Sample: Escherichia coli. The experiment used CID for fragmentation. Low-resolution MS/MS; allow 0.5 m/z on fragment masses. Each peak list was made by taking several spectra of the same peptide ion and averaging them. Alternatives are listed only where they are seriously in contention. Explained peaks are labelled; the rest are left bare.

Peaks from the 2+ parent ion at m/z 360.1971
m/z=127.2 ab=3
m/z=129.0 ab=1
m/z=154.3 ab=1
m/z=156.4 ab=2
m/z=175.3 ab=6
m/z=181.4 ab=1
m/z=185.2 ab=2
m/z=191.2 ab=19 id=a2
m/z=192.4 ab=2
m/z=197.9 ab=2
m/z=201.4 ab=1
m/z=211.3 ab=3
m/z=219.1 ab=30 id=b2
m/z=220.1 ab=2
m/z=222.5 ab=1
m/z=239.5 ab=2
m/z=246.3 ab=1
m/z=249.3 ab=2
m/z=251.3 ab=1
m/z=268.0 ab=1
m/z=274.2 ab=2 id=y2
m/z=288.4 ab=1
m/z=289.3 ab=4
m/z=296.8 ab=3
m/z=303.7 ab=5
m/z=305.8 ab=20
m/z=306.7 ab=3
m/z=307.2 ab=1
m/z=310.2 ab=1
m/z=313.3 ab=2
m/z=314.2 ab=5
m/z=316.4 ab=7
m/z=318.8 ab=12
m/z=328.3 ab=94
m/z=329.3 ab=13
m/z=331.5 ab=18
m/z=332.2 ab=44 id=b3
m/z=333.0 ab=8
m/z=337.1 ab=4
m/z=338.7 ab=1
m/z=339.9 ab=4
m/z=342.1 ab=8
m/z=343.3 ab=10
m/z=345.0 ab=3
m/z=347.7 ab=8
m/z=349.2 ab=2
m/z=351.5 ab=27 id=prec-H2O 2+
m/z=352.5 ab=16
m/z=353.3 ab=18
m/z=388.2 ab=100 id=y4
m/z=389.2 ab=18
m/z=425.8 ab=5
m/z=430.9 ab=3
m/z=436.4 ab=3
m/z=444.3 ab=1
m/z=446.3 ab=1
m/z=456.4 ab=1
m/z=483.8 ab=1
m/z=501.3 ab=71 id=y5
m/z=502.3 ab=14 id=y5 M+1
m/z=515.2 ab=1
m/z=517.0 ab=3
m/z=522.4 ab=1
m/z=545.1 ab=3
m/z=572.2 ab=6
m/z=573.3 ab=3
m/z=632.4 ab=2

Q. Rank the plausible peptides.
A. {"M(+15.99)ALGGVR": 0.99}

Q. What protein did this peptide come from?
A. Lon protease (lon, P0A9M0), residues 380 to 386.

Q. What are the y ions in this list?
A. y2, y4 and y5.

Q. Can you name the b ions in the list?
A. b2 and b3.